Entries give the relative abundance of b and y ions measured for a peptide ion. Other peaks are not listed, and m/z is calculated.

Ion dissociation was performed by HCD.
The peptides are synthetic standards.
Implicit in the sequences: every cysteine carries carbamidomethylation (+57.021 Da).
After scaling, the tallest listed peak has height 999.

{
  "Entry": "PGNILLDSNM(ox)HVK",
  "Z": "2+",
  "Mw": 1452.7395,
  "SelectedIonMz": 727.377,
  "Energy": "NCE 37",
  "data": [[147.113, 42, "y1"], [155.081, 226, "b2"], [246.181, 25, "y2"], [269.124, 999, "b3"], [382.208, 289, "b4"], [383.240, 128, "y3"], [495.293, 61, "b5"], [644.318, 24, "y5"], [731.350, 95, "y6"], [846.377, 118, "y7"], [959.461, 134, "y8"], [1072.546, 107, "y9"]]
}

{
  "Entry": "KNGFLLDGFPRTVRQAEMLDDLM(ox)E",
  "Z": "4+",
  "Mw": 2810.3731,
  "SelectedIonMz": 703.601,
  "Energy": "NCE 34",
  "data": [[148.060, 450, "y1"], [243.145, 43, "b2"], [295.096, 254, "y2"], [447.235, 23, "b4"], [560.319, 30, "b5"], [644.015, 46, "b17 3+"], [687.695, 58, "b18 3+"], [725.389, 77, "b19 3+"], [763.732, 96, "b20 3+"], [788.430, 71, "b7"], [802.074, 999, "b21 3+"], [839.769, 154, "b22 3+"], [965.518, 25, "b17 2+"], [1202.608, 120, "b21 2+"]]
}

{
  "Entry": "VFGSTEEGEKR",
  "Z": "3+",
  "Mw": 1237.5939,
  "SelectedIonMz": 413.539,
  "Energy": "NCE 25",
  "data": [[175.119, 95, "y1"], [245.143, 35, "y4 2+"], [247.144, 101, "b2"], [303.214, 88, "y2"], [424.709, 95, "y7 2+"], [468.225, 139, "y8 2+"], [489.278, 106, "y4"], [496.736, 999, "y9 2+"], [570.270, 659, "y10 2+"], [618.321, 81, "y5"], [747.363, 87, "y6"]]
}

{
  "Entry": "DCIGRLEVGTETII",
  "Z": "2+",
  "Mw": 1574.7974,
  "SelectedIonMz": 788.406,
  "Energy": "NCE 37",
  "data": [[132.102, 81, "y1"], [245.186, 256, "y2"], [276.065, 619, "b2"], [422.703, 72, "b7 2+"], [446.170, 24, "b4"], [472.237, 77, "b8 2+"], [500.748, 75, "b9 2+"], [551.271, 82, "b10 2+"], [602.271, 206, "b5"], [666.317, 27, "b12 2+"], [715.356, 119, "b6"], [732.414, 58, "y7"], [844.398, 999, "b7"], [943.467, 696, "b8"], [1000.488, 393, "b9"], [1101.536, 215, "b10"], [1187.663, 54, "y11"], [1230.578, 356, "b11"], [1300.747, 22, "y12"], [1331.626, 169, "b12"]]
}

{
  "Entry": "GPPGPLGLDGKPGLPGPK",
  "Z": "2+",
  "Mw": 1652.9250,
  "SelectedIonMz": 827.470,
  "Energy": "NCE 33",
  "data": [[147.113, 52, "y1"], [155.081, 415, "b2"], [244.166, 216, "y2"], [252.134, 118, "b3"], [301.187, 153, "y3"], [309.156, 222, "b4"], [398.240, 999, "y4"], [406.208, 30, "b5"], [519.293, 139, "b6"], [568.327, 83, "y12 2+"], [576.314, 52, "b7"], [624.869, 26, "y13 2+"], [665.398, 501, "y7"], [673.396, 161, "y14 2+"], [689.398, 87, "b8"], [701.906, 100, "y15 2+"], [750.433, 348, "y16 2+"], [793.493, 31, "y8"], [798.959, 78, "y17 2+"], [804.425, 136, "b9"], [850.515, 280, "y9"], [965.541, 193, "y10"], [989.541, 100, "b11"], [1078.625, 80, "y11"], [1135.647, 222, "y12"], [1248.731, 46, "y13"], [1256.700, 149, "b14"], [1345.784, 109, "y14"], [1402.805, 87, "y15"], [1499.858, 111, "y16"]]
}